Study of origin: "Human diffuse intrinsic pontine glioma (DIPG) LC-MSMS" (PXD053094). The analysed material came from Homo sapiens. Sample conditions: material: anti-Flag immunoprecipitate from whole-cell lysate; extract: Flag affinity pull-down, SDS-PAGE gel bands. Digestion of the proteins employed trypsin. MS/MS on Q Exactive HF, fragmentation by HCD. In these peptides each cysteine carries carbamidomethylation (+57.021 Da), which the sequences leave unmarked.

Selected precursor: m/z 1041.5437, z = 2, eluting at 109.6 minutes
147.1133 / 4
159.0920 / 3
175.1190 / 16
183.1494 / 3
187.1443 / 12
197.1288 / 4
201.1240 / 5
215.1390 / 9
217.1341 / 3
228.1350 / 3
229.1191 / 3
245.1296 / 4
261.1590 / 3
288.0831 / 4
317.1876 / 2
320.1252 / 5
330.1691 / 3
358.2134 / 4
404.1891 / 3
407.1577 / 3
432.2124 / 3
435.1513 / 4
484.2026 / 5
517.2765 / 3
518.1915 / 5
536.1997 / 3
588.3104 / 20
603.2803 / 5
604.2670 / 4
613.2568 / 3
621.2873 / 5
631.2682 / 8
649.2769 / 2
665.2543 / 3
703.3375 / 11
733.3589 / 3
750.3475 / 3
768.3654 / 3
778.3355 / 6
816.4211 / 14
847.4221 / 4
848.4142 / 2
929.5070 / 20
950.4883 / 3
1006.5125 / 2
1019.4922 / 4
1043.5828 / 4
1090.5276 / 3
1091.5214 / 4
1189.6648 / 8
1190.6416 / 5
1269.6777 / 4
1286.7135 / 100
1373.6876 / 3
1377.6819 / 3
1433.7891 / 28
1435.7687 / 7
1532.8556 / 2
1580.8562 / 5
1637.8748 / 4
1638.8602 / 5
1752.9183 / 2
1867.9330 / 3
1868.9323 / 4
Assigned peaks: 175.1190 y(1), 187.1443 a(2), 197.1288 b(2)-H2O, 201.1240 int(LD-CO), 215.1390 b(2), 217.1341 int(FP-CO), 228.1350 int(IN), 229.1191 int(LD), 245.1296 int(FP), 261.1590 int(FI), 288.0831 int(DDG), 320.1252 int(DGF), 330.1691 b(3), 358.2134 int(PFI), 404.1891 y(3), 435.1513 int(DDGF), 484.2026 b(5)-H2O, 517.2765 y(4), 588.3104 y(5), 621.2873 a(6), 631.2682 b(6)-H2O, 649.2769 b(6), 703.3375 y(6), 778.3355 b(7)-H2O, 816.4211 y(7), 929.5070 y(8), 1189.6648 y(10), 1269.6777 y(11)-NH3, 1286.7135 y(11), 1433.7891 y(12), 1580.8562 y(13), 1637.8748 y(14), 1752.9183 y(15), 1867.9330 y(16), 1868.9323 y(16) isotope
First choice: TLDDGFFPFIILDAINDR [0.90]
Chemical formula: C97H144N22O29
Theoretical neutral mass: 2081.0470 Da
Mass error: +12.4 ppm
Share of listed intensity explained: 77%
From protein: YLP motif-containing protein 1 (YLPM1, P49750)
Protein positions: 1920-1937
Species: Homo sapiens
Residues the ladder does not order: T1-L2, F9-I10, N16-D17